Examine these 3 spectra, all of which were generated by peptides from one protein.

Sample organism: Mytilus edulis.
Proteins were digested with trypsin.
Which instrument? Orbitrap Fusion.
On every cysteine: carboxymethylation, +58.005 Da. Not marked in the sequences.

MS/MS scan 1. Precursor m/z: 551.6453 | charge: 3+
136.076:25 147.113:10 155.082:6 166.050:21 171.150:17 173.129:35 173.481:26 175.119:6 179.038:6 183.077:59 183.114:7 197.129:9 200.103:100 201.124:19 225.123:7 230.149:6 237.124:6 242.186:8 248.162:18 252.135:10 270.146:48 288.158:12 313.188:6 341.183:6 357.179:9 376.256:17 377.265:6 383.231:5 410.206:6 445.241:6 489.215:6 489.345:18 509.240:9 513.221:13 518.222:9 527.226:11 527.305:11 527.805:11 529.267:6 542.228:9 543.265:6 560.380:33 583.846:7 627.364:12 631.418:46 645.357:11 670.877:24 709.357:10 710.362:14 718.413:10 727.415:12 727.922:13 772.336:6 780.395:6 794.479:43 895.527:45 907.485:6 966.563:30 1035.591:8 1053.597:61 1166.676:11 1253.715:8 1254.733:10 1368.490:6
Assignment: AQLSSLSATYAALKTK 99%
Peak assignments: 147.11 [y1], 248.16 [y2], 376.26 [y3], 489.35 [y4], 560.38 [y5], 631.42 [y6], 794.48 [y7], 895.53 [y8], 966.56 [y9], 1053.60 [y10], 527.31 [y10++], 1166.68 [y11], 583.85 [y11++], 1253.72 [y12], 627.36 [y12++], 670.88 [y13++], 727.42 [y14++], 200.10 [b2], 313.19 [b3], 230.15 [y2-H2O], 1035.59 [y10-H2O], 718.41 [y14-H2O++], 183.08 [b2-NH3], 173.13 [int LS-CO], 183.11 [int LS-H2O], 201.12 [int LS], 242.19 [int LK], 270.15 [int LSS-H2O], 288.16 [int LSS], 136.08 [immonium Y], 527.81 [y10++ 13C], 727.92 [y14++ 13C]

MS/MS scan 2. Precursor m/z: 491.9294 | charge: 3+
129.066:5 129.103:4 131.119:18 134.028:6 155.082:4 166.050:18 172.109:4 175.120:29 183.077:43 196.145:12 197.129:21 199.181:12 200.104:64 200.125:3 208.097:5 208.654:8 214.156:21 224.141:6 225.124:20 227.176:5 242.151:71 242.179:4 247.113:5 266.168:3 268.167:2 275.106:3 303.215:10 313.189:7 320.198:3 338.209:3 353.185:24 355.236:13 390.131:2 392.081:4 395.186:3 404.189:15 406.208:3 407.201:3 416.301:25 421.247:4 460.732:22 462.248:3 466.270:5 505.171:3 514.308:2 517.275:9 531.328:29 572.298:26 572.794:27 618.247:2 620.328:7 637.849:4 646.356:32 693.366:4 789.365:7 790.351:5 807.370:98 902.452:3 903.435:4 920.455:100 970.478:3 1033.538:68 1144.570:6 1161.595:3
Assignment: AQLQILCDDLKR 99%
Peak assignments: 175.12 [y1], 303.22 [y2], 416.30 [y3], 208.65 [y3++], 531.33 [y4], 266.17 [y4++], 646.36 [y5], 807.37 [y6], 404.19 [y6++], 920.46 [y7], 460.73 [y7++], 1033.54 [y8], 517.28 [y8++], 1161.60 [y9], 637.85 [y10++], 200.10 [b2], 313.19 [b3], 789.37 [y6-H2O], 790.35 [y6-NH3], 395.19 [y6-H2O++], 902.45 [y7-H2O], 903.44 [y7-NH3], 1144.57 [y9-NH3], 572.30 [y9-H2O++], 572.79 [y9-NH3++], 693.37 [y11-NH3++], 183.08 [b2-NH3], 172.11 [a2], 199.18 [int IL-CO], 214.16 [int QL-CO], 227.18 [int IL], 242.15 [int QL], 247.11 [int LC-CO], 275.11 [int LC], 355.24 [int LQI], 392.08 [int CDD]

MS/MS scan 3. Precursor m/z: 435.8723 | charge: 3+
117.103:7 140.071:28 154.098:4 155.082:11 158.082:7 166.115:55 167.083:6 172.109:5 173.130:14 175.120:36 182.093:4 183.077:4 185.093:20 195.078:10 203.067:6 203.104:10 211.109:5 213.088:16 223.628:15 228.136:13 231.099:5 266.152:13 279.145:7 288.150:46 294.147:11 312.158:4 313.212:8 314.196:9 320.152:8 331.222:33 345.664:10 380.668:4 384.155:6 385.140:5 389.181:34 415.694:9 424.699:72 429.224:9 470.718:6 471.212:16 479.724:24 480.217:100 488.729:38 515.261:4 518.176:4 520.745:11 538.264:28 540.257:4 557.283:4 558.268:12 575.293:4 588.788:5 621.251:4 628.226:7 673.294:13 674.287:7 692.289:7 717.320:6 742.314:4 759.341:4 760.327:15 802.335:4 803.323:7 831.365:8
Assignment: ETVQASDEDRR 99%
Peak assignments: 175.12 [y1], 331.22 [y2], 166.12 [y2++], 223.63 [y3++], 575.29 [y4], 288.15 [y4++], 345.66 [y5++], 389.18 [y6++], 424.70 [y7++], 488.73 [y8++], 538.26 [y9++], 588.79 [y10++], 231.10 [b2], 313.21 [y2-H2O], 314.20 [y2-NH3], 429.22 [y3-NH3], 557.28 [y4-H2O], 558.27 [y4-NH3], 279.15 [y4-H2O++], 673.29 [y5-NH3], 759.34 [y6-H2O], 760.33 [y6-NH3], 380.67 [y6-NH3++], 831.37 [y7-NH3], 415.69 [y7-H2O++], 479.72 [y8-H2O++], 480.22 [y8-NH3++], 213.09 [b2-H2O], 312.16 [b3-H2O], 203.10 [a2], 203.07 [int SD], 228.14 [int VQ]

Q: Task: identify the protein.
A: Paramyosin (MEDL_24660, A0A8S3RM96).

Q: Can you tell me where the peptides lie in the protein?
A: AQLQILCDDLKR (232-243), AQLSSLSATYAALKTK (285-300), ETVQASDEDRR (776-786).

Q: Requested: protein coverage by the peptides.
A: 39 of 869 residues (4%).